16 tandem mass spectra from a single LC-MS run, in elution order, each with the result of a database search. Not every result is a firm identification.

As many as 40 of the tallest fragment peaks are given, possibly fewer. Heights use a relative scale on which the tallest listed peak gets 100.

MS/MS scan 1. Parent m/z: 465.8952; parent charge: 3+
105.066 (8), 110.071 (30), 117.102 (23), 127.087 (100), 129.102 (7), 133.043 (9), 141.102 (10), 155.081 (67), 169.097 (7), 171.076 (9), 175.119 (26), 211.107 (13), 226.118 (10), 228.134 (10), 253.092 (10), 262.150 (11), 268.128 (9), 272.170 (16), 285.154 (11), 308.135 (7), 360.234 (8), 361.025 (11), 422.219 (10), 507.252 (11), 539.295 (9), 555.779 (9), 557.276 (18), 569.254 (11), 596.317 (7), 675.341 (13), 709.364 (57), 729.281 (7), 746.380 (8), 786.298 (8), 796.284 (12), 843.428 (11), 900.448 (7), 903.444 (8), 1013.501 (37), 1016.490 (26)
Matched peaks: a2 at 127.087, b2 at 155.081, y7 at 709.364, imm H at 110.071, y1 at 175.119, y10 at 1016.490, y11²⁺ at 557.276, y2 at 272.170, int. PP[+15.9949] at 211.107, int. PA-CO at 141.102, b3 at 226.118, y5 at 539.295, int. GPP[+15.9949] at 268.128, int. P[+15.9949]G at 171.076, y9 at 903.444, int. PA at 169.097, y6 at 596.317, int. P[+15.9949]GH at 308.135
Likeliest peptide: GPAGPP[+15.9949]GHP[+15.9949]GPP[+15.9949]GPR (70%)

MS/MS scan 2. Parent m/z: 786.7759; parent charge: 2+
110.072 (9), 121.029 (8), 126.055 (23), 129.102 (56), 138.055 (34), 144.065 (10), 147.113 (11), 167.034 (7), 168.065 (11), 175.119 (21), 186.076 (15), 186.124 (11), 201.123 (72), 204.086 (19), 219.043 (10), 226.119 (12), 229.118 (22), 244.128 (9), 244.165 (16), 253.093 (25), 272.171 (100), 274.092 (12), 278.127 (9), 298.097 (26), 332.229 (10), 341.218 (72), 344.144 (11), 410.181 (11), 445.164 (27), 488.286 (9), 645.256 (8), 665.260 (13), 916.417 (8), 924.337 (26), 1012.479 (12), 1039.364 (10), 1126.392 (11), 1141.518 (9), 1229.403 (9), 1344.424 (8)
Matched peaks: a2 at 201.123, y8 at 924.337, b2 at 229.118, y1 at 175.119, y5 at 665.260, y10 at 1126.392, b3 at 344.144, y9 at 1039.364, y11 at 1229.403, y2 at 278.127, y12 at 1344.424
Likeliest peptide: DLDCSDGSDEEECR (99%)
Modified residues: none
Calculated mass: 1571.5352 Da
Error: +1.3 ppm
Share of listed intensity explained: 26%
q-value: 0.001
Protein match: CD320 antigen (CD320, Q9NPF0)
Residues whose order the peaks leave open: D1-L2, G7-D9

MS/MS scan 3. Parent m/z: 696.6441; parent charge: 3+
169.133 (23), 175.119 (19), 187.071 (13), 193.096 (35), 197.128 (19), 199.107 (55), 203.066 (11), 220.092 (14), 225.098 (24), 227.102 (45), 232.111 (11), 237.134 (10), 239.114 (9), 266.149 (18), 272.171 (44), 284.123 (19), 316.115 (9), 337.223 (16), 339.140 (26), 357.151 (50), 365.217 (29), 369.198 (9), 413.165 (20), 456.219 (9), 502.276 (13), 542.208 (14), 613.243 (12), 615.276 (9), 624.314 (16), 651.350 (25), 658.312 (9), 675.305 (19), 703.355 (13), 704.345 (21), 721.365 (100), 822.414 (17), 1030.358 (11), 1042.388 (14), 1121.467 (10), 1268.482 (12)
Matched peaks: y7 at 721.365, y3 at 357.151, int. PPAV at 365.217, y3-H2O at 339.140, a2 at 169.133, int. PEGE at 413.165, b2 at 197.128, int. PEG at 284.123, int. PPA at 266.149, y8 at 822.414, y6 at 624.314, y2 at 220.092, int. PEGEE at 542.208, int. PPAVH at 502.276, y7-H2O at 703.355, int. PEGEEA at 613.243, y2-NH3 at 203.066, int. EGE at 316.115, y4 at 456.219
Likeliest peptide: VPEGEEAC[+57.0215]GEAHTPPAVHSN (90%)
Modified residues: carbamidomethylation on C8
Calculated mass: 2086.9014 Da
Error: +4.3 ppm
Share of listed intensity explained: 51%
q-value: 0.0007
Protein match: Vasorin (VASN, Q6EMK4)
Residues whose order the peaks leave open: V1-P2, E3-H12, P15-A16, S19-N20

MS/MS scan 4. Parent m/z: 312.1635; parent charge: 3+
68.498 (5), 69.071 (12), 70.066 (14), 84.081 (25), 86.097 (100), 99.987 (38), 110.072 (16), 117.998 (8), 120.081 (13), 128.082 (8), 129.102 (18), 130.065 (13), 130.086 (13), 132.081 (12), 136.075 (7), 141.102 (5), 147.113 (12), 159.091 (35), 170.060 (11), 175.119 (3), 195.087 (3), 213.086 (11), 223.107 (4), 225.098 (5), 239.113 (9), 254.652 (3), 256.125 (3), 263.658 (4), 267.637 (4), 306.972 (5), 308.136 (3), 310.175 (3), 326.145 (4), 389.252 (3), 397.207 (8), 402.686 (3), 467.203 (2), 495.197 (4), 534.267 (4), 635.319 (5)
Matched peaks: imm L/I at 86.097, imm W at 159.091, imm K-NH3 at 84.081, y1-H2O at 129.102, imm H at 110.072, y1-NH3 at 130.086, y1 at 147.113, int. TH at 239.113, y3 at 397.207, imm Y at 136.075, int. HS at 225.098, y5 at 635.319, y4 at 534.267, y4²⁺ at 267.637, int. THS at 326.145, y6-NH3²⁺ at 402.686, y2 at 310.175, int. THS-H2O at 308.136
Likeliest peptide: IWTHSYK (95%)
Modified residues: none
Calculated mass: 933.4709 Da
Error: -2.3 ppm
Share of listed intensity explained: 60%
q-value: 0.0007
Protein match: Folate receptor alpha (FOLR1, P15328)
Residues whose order the peaks leave open: I1-W2

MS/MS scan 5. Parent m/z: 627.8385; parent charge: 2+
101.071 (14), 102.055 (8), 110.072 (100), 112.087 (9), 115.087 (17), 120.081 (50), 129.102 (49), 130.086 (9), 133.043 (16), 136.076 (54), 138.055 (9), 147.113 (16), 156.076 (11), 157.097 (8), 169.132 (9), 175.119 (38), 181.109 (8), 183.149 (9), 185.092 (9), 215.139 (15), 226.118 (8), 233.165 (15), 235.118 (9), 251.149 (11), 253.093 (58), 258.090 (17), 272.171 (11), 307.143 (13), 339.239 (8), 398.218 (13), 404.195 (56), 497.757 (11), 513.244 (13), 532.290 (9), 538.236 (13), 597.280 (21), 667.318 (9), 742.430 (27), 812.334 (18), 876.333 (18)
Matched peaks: imm H at 110.072, int. HD at 253.093, y3 at 404.195, imm F at 120.081, y1-H2O at 129.102, y6 at 742.430, int. PC[+57.0215] at 258.090, y1 at 147.113, imm C(cam) at 133.043, a2 at 233.165, y2 at 307.143, b4 at 513.244, b3 at 398.218, int. LH at 251.149, y8²⁺ at 497.757, y4 at 532.290, y1-NH3 at 130.086, int. PIK at 339.239
Likeliest peptide: FLHDPIKPC[+57.0215]K (99%)
Modified residues: carbamidomethylation on C9
Calculated mass: 1253.6591 Da
Error: +2.7 ppm
Share of listed intensity explained: 60%
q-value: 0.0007
Protein match: Secreted frizzled-related protein 4 (SFRP4, Q6FHJ7)
Residues whose order the peaks leave open: F1-L2, P5-I6

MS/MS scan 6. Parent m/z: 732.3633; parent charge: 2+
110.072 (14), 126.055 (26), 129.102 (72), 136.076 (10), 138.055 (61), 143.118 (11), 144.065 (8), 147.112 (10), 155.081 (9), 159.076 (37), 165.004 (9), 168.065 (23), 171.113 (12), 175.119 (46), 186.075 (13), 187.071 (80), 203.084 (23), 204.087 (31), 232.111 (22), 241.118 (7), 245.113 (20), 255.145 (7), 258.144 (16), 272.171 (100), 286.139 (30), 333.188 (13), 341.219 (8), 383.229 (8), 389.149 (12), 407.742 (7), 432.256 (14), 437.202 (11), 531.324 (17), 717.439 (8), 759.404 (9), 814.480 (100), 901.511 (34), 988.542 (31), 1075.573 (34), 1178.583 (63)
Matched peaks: y8 at 814.480, b2 at 187.071, y12 at 1178.583, y1 at 175.119, a2 at 159.076, y9 at 901.511, y11 at 1075.573, y10 at 988.542, b3 at 286.139, int. VC at 203.084, y5 at 531.324, a3 at 258.144, y4 at 432.256, y3 at 333.188, b4 at 389.149, int. AV at 171.113, int. AV-CO at 143.118, int. PSVV at 383.229, y8²⁺ at 407.742
Likeliest peptide: DAVCSSSPSVVVSAR (99%)
Modified residues: none
Calculated mass: 1462.7086 Da
Error: +2.4 ppm
Share of listed intensity explained: 55%
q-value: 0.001
Protein match: Desmoglein-3 (DSG3, P32926)
Residues whose order the peaks leave open: D1-A2, P8-V10, S13-A14

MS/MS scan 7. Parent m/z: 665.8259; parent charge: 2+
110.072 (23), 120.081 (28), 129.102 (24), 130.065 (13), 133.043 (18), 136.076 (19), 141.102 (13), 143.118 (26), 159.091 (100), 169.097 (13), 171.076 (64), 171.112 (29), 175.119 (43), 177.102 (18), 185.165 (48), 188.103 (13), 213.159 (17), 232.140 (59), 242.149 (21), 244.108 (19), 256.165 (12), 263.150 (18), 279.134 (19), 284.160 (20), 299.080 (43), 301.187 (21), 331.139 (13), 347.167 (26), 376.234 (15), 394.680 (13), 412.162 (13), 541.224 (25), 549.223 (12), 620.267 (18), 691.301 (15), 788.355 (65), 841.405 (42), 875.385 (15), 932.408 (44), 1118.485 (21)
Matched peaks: imm W at 159.091, y8 at 788.355, y2 at 232.140, a2 at 185.165, y10 at 932.408, y1 at 175.119, y3 at 347.167, y11 at 1118.485, int. WG at 244.108, y6 at 620.267, b2 at 213.159, y7 at 691.301, y9 at 875.385, y8²⁺ at 394.680, int. PA at 169.097, int. PA-CO at 141.102, int. WGS at 331.139, y5 at 549.223
Likeliest peptide: VLWGSPAASDDGR (99%)
Modified residues: none
Calculated mass: 1329.6313 Da
Error: +4.4 ppm
Share of listed intensity explained: 51%
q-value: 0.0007
Protein match: Inter-alpha-trypsin inhibitor heavy chain H4 (ITIH4, Q14624)
Residues whose order the peaks leave open: V1-L2, S9-D10

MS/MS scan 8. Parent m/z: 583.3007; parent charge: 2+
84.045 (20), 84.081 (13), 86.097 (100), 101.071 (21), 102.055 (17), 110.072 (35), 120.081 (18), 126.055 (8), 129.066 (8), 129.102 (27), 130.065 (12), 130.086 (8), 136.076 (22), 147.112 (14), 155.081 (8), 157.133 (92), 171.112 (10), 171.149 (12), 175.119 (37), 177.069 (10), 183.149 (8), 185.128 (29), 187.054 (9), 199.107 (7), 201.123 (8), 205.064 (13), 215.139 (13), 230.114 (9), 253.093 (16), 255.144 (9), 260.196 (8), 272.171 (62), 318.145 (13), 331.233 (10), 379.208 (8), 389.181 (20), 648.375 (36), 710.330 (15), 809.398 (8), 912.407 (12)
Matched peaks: imm L/I at 86.097, a2 at 157.133, y6 at 648.375, b2 at 185.128, y1-H2O at 129.102, imm Y at 136.076, imm E-H2O at 84.045, b4 at 389.181, imm E at 102.055, y1 at 147.112, int. LT at 215.139, int. TC at 205.064, int. LTC at 318.145, imm K-NH3 at 84.081, int. TC-CO at 177.069, y3 at 331.233, int. TC-H2O at 187.054, int. PG at 155.081, y1-NH3 at 130.086, y2 at 260.196
Likeliest peptide: ALTCEPGYALK (99%)
Modified residues: none
Calculated mass: 1164.5849 Da
Error: +1.7 ppm
Share of listed intensity explained: 60%
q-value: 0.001
Protein match: Fibulin-2 (FBLN2, P98095)
Residues whose order the peaks leave open: A1-L2, T3-C4, P6-Y8

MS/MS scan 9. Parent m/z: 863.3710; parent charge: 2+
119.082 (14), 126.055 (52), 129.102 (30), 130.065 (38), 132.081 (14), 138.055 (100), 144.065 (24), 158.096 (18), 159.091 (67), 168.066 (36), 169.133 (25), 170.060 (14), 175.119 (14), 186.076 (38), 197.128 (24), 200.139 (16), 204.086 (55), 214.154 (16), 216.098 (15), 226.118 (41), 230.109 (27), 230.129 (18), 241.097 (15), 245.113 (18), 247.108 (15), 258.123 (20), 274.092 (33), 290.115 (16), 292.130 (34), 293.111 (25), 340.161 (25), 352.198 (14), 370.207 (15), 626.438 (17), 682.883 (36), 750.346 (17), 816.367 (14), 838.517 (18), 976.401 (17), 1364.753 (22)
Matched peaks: imm W at 159.091, y2-H2O at 292.130, y2-NH3 at 293.111, b2 at 258.123, a2 at 230.129, b7 at 976.401, y6 at 750.346, b6 at 816.367
Likeliest peptide: WAEDKWC[+57.0215]PQNTQY (85%)
Modified residues: carbamidomethylation on C7
Calculated mass: 1724.7253 Da
Error: +1.2 ppm
Share of listed intensity explained: 20%
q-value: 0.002
Protein match: Ly6/PLAUR domain-containing protein 6B (LYPD6B, Q8NI32)
Residues whose order the peaks leave open: W1-A2, E3-W6, P8-Y13

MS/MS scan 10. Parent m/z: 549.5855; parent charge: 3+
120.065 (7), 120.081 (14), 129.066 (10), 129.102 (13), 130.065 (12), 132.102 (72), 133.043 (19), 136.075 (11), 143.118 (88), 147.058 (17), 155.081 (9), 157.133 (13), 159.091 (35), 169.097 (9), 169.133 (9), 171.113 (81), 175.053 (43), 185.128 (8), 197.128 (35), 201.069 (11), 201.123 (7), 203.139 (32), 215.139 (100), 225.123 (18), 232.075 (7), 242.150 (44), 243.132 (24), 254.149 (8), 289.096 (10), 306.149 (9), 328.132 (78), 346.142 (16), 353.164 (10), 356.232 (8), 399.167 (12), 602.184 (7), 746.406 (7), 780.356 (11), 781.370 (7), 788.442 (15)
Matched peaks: imm W at 159.091, imm C(cam) at 133.043, y1-H2O at 129.102, y13²⁺ at 780.356, y3-H2O at 356.232, b5 at 602.184, y7 at 746.406
Likeliest peptide: SGHC[+57.0215]C[+57.0215]LWDASVQVK (60%)

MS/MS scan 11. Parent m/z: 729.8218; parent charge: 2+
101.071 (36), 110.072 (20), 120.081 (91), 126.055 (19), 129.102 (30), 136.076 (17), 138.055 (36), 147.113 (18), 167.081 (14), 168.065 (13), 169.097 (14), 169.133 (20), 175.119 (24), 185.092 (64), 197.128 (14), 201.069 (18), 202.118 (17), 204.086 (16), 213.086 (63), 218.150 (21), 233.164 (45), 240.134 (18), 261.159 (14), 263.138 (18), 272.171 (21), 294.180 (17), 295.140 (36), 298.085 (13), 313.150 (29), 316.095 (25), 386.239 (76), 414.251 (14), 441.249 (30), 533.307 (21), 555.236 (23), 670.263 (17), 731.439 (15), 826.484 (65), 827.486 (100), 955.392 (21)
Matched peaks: imm F at 120.081, a2 at 233.164, imm Q at 101.071, y1 at 175.119, y4 at 555.236, y8 at 955.392, y5 at 670.263, imm Y at 136.076, b2 at 261.159
Likeliest peptide: FLDQGLDDNYCR (85%)
Modified residues: none
Calculated mass: 1457.6245 Da
Error: +3.1 ppm
Share of listed intensity explained: 24%
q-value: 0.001
Residues whose order the peaks leave open: F1-L2, D3-Q4, G5-D7, N9-C11

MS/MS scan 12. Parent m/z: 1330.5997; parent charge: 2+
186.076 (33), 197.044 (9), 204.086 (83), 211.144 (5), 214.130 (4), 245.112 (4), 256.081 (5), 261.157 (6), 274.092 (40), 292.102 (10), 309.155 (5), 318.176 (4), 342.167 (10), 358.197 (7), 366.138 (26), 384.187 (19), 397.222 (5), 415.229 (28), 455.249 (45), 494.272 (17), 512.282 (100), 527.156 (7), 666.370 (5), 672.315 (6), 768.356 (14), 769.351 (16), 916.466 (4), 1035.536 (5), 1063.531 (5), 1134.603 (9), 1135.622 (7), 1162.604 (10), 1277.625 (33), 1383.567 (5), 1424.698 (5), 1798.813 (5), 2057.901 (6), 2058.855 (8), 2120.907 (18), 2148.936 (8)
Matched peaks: y6 at 512.282, y5 at 415.229, a19 at 2120.907, b19 at 2148.936, y3 at 261.157, y7 at 672.315, b13 at 1424.698, int. PPGG at 309.155, y4 at 318.176
Likeliest peptide: RVPAGQSYFVDFGSTEC[+57.0215]SC[+57.0215]PPGGGK (85%) or RVPAGQSYFVDGFSTEC[+57.0215]SC[+57.0215]PPGGGK (5%)
Modified residues: carbamidomethylation on C17 and carbamidomethylation on C19
Calculated mass: 2659.1795 Da
Error: +2.0 ppm
Share of listed intensity explained: 28%
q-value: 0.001
Protein match: Fibulin-2 (FBLN2, P98095)
Residues whose order the peaks leave open: R1-G13, S14-S18, G23-K25

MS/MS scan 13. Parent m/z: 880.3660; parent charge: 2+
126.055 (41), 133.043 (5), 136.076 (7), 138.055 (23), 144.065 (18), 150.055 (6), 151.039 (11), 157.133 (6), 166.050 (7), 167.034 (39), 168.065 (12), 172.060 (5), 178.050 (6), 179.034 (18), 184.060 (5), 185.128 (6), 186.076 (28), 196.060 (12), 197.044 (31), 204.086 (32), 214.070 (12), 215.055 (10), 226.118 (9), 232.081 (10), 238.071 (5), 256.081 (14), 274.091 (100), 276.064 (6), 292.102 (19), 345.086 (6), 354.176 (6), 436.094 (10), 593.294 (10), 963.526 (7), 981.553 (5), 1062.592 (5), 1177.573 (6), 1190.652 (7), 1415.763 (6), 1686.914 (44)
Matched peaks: b3 at 436.094, imm Y at 136.076, b2 at 276.064, y10 at 1177.573, a1 at 133.043
Likeliest peptide: C[+57.0215]DC[+57.0215]FPGYDLQLDEK (40%)

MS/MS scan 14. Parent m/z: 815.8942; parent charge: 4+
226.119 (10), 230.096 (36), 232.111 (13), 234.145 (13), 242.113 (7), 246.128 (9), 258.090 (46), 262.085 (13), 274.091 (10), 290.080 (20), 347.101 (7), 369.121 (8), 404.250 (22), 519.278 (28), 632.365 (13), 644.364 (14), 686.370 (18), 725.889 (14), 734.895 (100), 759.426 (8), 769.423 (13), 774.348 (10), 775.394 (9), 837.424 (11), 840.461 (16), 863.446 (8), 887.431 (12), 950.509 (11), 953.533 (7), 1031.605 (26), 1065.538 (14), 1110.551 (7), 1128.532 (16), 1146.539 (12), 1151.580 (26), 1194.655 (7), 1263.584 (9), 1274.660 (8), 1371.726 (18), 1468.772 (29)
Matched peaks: y14²⁺ at 734.895, int. PC[+57.0215] at 258.090, int. PC[+57.0215]-CO at 230.096, y14 at 1468.772, y5 at 519.278, y4 at 404.250, int. C[+57.0215]E at 290.080, y13²⁺ at 686.370, y13 at 1371.726, y8 at 840.461, b11-H2O at 1128.532, y14-H2O²⁺ at 725.889, y2 at 234.145, y6 at 632.365, y7 at 769.423, int. C[+57.0215]E-CO at 262.085, b8 at 887.431, b11 at 1146.539, b7 at 774.348, y12 at 1274.660, y16²⁺ at 863.446, int. C[+57.0215]GE at 347.101, y9 at 953.533
Likeliest peptide: VKEAC[+57.0215]GELTGTVC[+57.0215]EPC[+57.0215]PPGTYIAHLN[+0.9840]GLSK picked at isotope +1 (90%)
Modified residues: carbamidomethylation on C5, carbamidomethylation on C13, carbamidomethylation on C16 and deamidation on N26
Calculated mass: 3258.5359 Da
Share of listed intensity explained: 71%
Protein match: Tumor necrosis factor receptor superfamily member 14 (TNFRSF14, Q92956)
Residues whose order the peaks leave open: V1-E7, T9-T11, V12-E14, P15-C16, G19-Y21, G27-L28, S29-K30

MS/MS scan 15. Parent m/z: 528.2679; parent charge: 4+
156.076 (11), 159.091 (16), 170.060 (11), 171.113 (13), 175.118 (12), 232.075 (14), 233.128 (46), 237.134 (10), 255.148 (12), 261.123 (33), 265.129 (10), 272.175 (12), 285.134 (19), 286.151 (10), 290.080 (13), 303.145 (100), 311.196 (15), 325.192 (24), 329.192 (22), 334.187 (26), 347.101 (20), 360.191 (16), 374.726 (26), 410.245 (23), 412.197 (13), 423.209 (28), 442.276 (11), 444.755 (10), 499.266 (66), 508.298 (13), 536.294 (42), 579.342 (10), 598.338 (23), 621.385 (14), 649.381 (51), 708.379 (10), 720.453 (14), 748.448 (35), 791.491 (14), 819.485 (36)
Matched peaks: y2 at 303.145, y4 at 499.266, b5 at 649.381, int. PY-CO at 233.128, b4 at 536.294, b7 at 819.485, b6 at 748.448, int. PY at 261.123, b3 at 423.209, b6²⁺ at 374.726, int. PVH at 334.187, b5²⁺ at 325.192, y5 at 598.338, b7²⁺ at 410.245, int. C[+57.0215]EG at 347.101, y2-H2O at 285.134, int. PYV at 360.191, a6 at 720.453, a5 at 621.385, a7 at 791.491, int. AC[+57.0215] at 232.075, a4 at 508.298, int. C[+57.0215]E at 290.080, int. VA at 171.113, b2 at 286.151, int. VH at 237.134
Likeliest peptide: ERHIIVAC[+57.0215]EGSPYVPVHF (99%)
Modified residues: carbamidomethylation on C8
Calculated mass: 2109.0466 Da
Error: -1.9 ppm
Share of listed intensity explained: 81%
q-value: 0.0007
Protein match: Ribonuclease pancreatic (RNASE1, P07998)
Residues whose order the peaks leave open: E1-R2, C8-Y13, P15-V16, H17-F18

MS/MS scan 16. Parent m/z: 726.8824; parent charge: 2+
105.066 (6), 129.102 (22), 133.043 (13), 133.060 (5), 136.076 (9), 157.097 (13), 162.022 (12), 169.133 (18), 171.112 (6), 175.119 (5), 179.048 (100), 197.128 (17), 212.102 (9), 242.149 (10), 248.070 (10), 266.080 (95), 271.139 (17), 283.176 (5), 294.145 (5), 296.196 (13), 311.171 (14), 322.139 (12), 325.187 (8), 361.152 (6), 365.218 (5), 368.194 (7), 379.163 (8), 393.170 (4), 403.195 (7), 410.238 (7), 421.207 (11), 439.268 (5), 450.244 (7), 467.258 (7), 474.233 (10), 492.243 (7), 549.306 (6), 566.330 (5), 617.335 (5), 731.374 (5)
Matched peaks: imm Y at 136.076, y1 at 175.119
Likeliest peptide: AGVNYFLDVELGR (50%)

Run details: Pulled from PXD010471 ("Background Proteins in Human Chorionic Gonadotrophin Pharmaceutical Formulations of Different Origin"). The specimen is from Homo sapiens. The study surveys proteins other than human chorionic gonadotrophin in commercial hCG pharmaceutical formulations. Several batches of urine-derived products and one recombinant product were digested and analysed by shotgun proteomics to identify contaminating urinary proteins. The protein sample was treated with trypsin for digestion. Which instrument and fragmentation? Q Exactive and HCD.